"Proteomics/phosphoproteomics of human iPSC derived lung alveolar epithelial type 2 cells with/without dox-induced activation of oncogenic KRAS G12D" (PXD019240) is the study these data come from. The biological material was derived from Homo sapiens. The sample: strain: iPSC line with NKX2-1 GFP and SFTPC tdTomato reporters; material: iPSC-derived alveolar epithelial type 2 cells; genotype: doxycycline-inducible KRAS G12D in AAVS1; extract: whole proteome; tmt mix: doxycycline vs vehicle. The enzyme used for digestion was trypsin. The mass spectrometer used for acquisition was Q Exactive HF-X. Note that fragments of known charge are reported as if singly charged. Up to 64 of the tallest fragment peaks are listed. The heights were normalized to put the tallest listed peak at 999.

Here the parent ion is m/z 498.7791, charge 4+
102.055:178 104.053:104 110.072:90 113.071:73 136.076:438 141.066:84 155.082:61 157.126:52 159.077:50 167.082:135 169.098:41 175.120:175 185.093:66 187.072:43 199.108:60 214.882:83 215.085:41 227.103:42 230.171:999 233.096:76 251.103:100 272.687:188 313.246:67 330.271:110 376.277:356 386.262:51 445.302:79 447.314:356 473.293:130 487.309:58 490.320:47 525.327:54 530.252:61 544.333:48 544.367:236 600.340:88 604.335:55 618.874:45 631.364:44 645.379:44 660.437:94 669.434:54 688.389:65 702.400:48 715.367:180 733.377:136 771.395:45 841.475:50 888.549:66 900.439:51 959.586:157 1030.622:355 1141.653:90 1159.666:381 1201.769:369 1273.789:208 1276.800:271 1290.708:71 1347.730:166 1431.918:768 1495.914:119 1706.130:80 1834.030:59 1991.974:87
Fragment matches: 175.12 -> y1 +R, 660.44 -> y3 +K(tmt)Q, 888.55 -> y5 +VE, 959.59 -> y6 +A, 1030.62 -> y7 +A, 1159.67 -> y8 +E, 1290.71 -> y9 +M, 1347.73 -> y10 +G, 1834.03 -> y12 +K(tmt)E, 159.08 -> b2 +AS, 645.38 -> b4 +K(tmt)E, 702.40 -> b5 +G, 1141.65 -> y8-H2O, 141.07 -> b2-H2O, 544.33 -> K(tmt)EG internal, 631.36 -> SK(tmt)EG internal, 102.06 -> imm(E), 104.05 -> imm(M), 230.17 -> tag ion
Suggested sequence: ASK(tmt)EGMEAAVEK(tmt)QR
Confidence in the match: almost certain, 99%
Chemical formula: C78[13C]8H148N22[15N]2O27S
Monoisotopic mass: 1991.0876 Da
Explained intensity: 35%
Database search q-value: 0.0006
From protein: 5'-3' exoribonuclease 2 (XRN2, Q9H0D6)
Protein positions: 121-134
Stretches of unproven order: A1-S2, K3-E4, V10-E11, K12-Q13